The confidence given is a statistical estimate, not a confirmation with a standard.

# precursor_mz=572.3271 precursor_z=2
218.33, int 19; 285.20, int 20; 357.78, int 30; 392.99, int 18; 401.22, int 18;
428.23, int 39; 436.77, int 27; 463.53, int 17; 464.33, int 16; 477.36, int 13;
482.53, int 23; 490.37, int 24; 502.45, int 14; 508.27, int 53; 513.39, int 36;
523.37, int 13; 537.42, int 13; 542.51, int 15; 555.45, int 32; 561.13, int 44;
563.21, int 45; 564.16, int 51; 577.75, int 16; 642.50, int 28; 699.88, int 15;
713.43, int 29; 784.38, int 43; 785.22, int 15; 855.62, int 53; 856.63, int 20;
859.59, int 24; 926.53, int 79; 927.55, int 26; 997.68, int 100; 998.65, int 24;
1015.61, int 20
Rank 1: KRVEEAAAAAK (high)
Modifications: none
Calculated mass: 1142.6408 Da
Mass error: -1.0 ppm
Explained intensity: 66%
Backbone bonds with an ion: 9 of 10
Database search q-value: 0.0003
Observed mass: 1142.640 Da
Annotated peaks:
ion	m/z
y2	218.33
y6	502.45
y9	859.59
y10	1015.61
y10++	508.27
b2	285.20
b4	513.39
b5	642.50
b6	713.43
b7	784.38
b7++	392.99
b8	855.62
b8++	428.23
b9	926.53
b10	997.68
p-H2O++	563.21
b7 iso1	785.22
b8 iso1	856.63
b9 iso1	927.55
b10 iso1	998.65

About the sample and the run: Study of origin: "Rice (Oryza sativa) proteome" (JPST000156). The sample comes from Oryza sativa. Recorded for this sample: material: undifferentiated cultured cells; extract: tryptic digest. Digestion: trypsin. Tandem mass spectra were obtained on LTQ Orbitrap. Expect fragment mass errors of up to 0.5 m/z.